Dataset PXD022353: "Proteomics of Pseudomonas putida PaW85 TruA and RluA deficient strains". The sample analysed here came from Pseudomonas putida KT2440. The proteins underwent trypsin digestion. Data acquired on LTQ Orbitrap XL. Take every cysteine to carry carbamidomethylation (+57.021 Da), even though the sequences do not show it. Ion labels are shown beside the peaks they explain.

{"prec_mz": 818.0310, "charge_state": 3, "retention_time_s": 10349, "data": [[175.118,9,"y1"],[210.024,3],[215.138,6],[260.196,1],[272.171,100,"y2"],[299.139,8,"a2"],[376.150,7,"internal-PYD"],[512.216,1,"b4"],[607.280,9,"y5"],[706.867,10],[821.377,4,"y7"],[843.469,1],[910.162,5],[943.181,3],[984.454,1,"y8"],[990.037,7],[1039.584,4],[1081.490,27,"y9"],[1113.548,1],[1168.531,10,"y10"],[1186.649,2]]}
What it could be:
1) YYQGIASNNSWSPYDVYGDPR - probable
Error: -2.3 ppm
Share of listed intensity explained: 80%
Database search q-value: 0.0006
Protein: Outer membrane ferripyoverdine receptor FpvA, TonB-dependent (fpvA, Q88F81)
Location: 782-802
Organism: Pseudomonas putida
Measured neutral mass: 2451.071 Da